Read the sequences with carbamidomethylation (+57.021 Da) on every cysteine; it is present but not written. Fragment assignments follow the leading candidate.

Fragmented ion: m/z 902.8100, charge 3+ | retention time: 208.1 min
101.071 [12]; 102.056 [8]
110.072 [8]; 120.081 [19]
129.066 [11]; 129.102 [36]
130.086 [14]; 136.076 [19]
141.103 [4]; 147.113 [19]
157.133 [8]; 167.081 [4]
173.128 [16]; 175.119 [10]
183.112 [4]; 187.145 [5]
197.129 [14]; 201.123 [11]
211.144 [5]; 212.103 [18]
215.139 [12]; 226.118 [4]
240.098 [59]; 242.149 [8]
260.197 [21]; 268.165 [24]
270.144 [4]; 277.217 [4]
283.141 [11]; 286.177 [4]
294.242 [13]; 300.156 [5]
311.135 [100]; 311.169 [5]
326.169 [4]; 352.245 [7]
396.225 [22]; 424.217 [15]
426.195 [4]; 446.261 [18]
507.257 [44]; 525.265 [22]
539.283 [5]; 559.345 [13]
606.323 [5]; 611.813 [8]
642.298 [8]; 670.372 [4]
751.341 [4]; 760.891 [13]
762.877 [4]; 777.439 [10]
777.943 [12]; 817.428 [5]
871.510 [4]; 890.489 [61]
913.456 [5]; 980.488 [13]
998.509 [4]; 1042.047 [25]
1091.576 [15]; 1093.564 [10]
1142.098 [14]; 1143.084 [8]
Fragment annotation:
147.113  y1
260.197  y2
446.261  y4
559.345  y5
777.439  y13++
890.489  y15++
1042.047  y18++
1091.576  y19++
1142.098  y20++
240.098  b2
311.135  b3
424.217  b4
525.265  b5
129.102  y1-H2O
130.086  y1-NH3
670.372  y6-NH3
507.257  b5-H2O
606.323  b6-H2O
212.103  a2
283.141  a3
396.225  a4
173.128  TV-CO internal
183.112  TV-H2O internal
187.145  LT-CO internal
197.129  LT-H2O internal
201.123  TV internal
215.139  LT internal
242.149  LQ internal
268.165  ALT-H2O internal
286.177  ALT internal
300.156  LGE internal
101.071  imm(Q)
102.056  imm(E)
110.072  imm(H)
120.081  imm(F)
777.943  y13++ M+1
Call: [Gln->pyro-Glu]-QQALTVSTDPEHRFELALQLGELK
Confidence in the match: secure, 99%
Mods: cyclisation to pyroglutamate on the N-terminus
Elemental formula: C120H192N32O39
Precursor error: +2.1 ppm
Bond coverage: 11 of 23
Protein: Coatomer subunit beta' (COPB2, P35606)
Precursor neutral mass: 2705.408 Da

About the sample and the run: Sample from Homo sapiens. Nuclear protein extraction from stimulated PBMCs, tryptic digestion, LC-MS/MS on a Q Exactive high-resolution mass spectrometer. Sample conditions: material: peripheral blood mononuclear cells; treatment: inflammatory stimulation; extract: nuclear proteins; method: Q Exactive LC-MS/MS. Cleavage enzyme: trypsin. For these spectra the fragmentation method was HCD.